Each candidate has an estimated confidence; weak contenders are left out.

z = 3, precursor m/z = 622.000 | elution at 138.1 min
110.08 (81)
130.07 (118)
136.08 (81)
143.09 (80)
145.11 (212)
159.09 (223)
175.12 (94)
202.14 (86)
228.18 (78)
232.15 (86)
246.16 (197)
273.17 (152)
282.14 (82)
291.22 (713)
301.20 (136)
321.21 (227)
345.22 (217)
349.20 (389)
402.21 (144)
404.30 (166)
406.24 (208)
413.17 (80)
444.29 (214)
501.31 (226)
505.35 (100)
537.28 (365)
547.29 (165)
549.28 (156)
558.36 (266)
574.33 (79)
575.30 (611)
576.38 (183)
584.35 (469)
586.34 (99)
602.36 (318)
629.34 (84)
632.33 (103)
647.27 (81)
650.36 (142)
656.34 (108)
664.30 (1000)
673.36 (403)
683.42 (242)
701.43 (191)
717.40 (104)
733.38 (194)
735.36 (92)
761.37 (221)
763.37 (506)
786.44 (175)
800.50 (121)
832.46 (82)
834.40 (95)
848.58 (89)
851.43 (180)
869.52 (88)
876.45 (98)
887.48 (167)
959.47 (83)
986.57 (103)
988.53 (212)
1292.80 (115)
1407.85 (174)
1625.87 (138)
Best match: (+144.10)-QEFDVITTINALEAR
Confidence in the match: secure, 99%
Formula: C79[13C]3H134N21[15N]O27 | Explained intensity: 27% | Bond coverage: 10 of 14 | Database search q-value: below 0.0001 | Protein match: 4-hydroxy-3-methylbut-2-en-1-yl diphosphate synthase (flavodoxin) (ispG, B5EJF3) | Location: 276-290 | Protein's organism: Acidithiobacillus ferrooxidans
Fragment ions:
mz,ion
175.12,y1
273.17,b1
402.21,b2
549.28,b3
647.27,b4-NH3
656.34,y6-NH3
664.30,b4
673.36,y6
763.37,b5
786.44,y7
876.45,b6
887.48,y8
959.47,b7-H2O
988.53,y9

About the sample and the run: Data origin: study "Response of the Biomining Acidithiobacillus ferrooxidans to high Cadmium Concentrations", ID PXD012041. The sample was taken from Acidithiobacillus ferrooxidans ATCC 53993. Recorded for this sample: strain: ATCC 53993; material: cells; itraq mix: control (114), adapted to 100 mM CdSO4 (115), 60 min shock in 75 mM CdSO4 (116). Digestion protease: trypsin. Data acquired on TripleTOF 5600.